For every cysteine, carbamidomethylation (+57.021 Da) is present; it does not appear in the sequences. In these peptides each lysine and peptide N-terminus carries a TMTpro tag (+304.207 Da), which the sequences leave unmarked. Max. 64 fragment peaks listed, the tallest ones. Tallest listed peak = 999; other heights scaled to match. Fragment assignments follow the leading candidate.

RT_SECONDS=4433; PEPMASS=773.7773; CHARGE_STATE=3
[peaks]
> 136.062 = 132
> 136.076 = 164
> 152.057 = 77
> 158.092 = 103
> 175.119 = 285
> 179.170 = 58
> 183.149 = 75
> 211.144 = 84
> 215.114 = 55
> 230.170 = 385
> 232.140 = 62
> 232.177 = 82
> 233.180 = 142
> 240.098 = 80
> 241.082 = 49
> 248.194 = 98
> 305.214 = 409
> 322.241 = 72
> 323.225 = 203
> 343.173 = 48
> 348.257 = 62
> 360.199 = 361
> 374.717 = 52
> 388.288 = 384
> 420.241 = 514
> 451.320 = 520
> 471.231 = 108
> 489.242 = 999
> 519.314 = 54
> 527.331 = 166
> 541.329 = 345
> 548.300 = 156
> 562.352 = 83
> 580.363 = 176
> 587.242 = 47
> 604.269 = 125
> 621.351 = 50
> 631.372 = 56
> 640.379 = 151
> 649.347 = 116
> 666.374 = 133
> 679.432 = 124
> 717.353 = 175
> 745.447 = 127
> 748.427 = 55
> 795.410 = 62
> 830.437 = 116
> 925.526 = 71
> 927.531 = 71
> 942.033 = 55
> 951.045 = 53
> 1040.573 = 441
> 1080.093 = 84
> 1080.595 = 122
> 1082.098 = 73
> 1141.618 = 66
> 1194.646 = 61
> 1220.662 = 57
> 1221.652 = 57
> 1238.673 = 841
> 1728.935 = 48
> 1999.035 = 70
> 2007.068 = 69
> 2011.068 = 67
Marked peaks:
175.119  y1 +R
232.140  y2 +G
360.199  y3 +Q
489.242  y4 +E
604.269  y5 +D
717.353  y6 +L
830.437  y7 +I
1040.573  y9 +PL
1141.618  y10 +T
1238.673  y11 +P
420.241  b1 +D
548.300  b2 +Q
649.347  b3 +T
541.329  b4(2+) +K
640.379  b6(2+) +PT
745.447  b8(2+) +PL
158.092  y1-NH3
215.114  y2-NH3
343.173  y3-NH3
471.231  y4-H2O
587.242  y5-NH3
1220.662  y11-H2O
1221.652  y11-NH3
942.033  y14-NH3(2+)
631.372  b6-H2O(2+)
621.351  a3
183.149  internal-PL-CO
211.144  internal-PL
305.214  intact tag
Sequences that fit:
* DQTKPTPLILDEQGR (0.99)
PTMs: only the fixed ones
Molecular formula: C89[13C]14H173N23[15N]4O32
Calculated monoisotopic mass: 2318.3091 Da
Error: +0.4 ppm
Intensity explained: 59%
Protein match: U4/U6 small nuclear ribonucleoprotein Prp3 (Prpf3, Q922U1)
Taxon: Mus musculus
Order not shown by the fragments: P7-L8

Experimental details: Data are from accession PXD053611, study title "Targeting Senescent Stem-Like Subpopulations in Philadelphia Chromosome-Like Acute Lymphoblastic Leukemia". In terms of species, the sample is from Mus musculus. The sample: run type: fraction series; material: leukemia cells from xenograft; health: CRLF2-rearranged Ph-like B-cell acute lymphoblastic leukemia; treatment: ruxolitinib in vivo; extract: TiO2 phosphopeptide enrichment; mixed channels: ruxolitinib 0, 3, 7, 28, 56 days in two xenograft models; fraction: 15. Proteolysis was carried out with trypsin. Tandem mass spectra were obtained on Q Exactive HF by means of HCD fragmentation.